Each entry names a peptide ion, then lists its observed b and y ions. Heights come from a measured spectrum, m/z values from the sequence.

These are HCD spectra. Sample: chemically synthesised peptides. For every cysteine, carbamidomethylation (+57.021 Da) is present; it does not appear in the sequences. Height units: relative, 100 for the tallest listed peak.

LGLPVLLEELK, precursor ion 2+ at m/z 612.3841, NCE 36
147.113 29 y1
171.113 25 b2
260.197 28 y2
284.197 5 b3
389.239 6 y3
470.789 39 y8(2+)
518.282 24 y4
631.366 37 y5
744.450 98 y6
843.519 35 y7
940.571 100 y8
1110.677 4 y10

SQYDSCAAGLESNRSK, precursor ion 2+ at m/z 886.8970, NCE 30
216.098 98 b2
379.161 8 b3
581.220 6 b5
591.321 45 y5
640.307 56 y12(2+)
697.820 9 y13(2+)
720.363 37 y6
779.352 100 y14(2+)
833.448 22 y7
883.325 10 b8
890.469 98 y8
961.506 69 y9
1032.543 48 y10
1192.574 32 y11
1279.606 48 y12
1394.633 37 y13
1557.696 39 y14

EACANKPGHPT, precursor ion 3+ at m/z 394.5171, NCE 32
201.087 2 b2
217.118 100 y2
254.629 7 y5(2+)
318.677 5 y6(2+)
354.177 7 y3
361.118 2 b3
375.698 7 y7(2+)
411.217 14 y8(2+)
483.217 2 b9(2+)
491.232 9 y9(2+)
508.251 61 y5
636.346 7 y6
750.389 5 y7
821.426 2 y8

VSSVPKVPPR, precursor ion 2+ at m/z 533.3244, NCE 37
175.119 13 y1
187.108 10 b2
272.172 7 y2
274.140 7 b3
298.698 4 y5(2+)
347.224 21 y6(2+)
369.224 27 y3
396.758 1 y7(2+)
440.274 1 y8(2+)
468.293 18 y4
483.790 5 y9(2+)
596.388 8 y5
693.441 100 y6
792.509 2 y7
879.541 9 y8
966.573 7 y9

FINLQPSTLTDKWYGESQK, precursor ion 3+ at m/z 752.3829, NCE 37
147.113 29 y1
261.160 87 b2
275.171 10 y2
362.203 41 y3
375.203 100 b3
488.287 12 b4
491.246 10 y4
513.256 4 y8(2+)
548.267 67 y5
621.293 6 y10(2+)
677.836 5 y11(2+)
711.331 57 y6
728.359 12 y12(2+)
771.875 11 y13(2+)
820.402 52 y14(2+)
897.410 51 y7
901.478 4 b8
1025.505 38 y8
1140.532 21 y9
1241.580 32 y10
1354.664 14 y11
1455.711 6 y12
1542.743 8 y13
1544.811 3 b13
1639.796 31 y14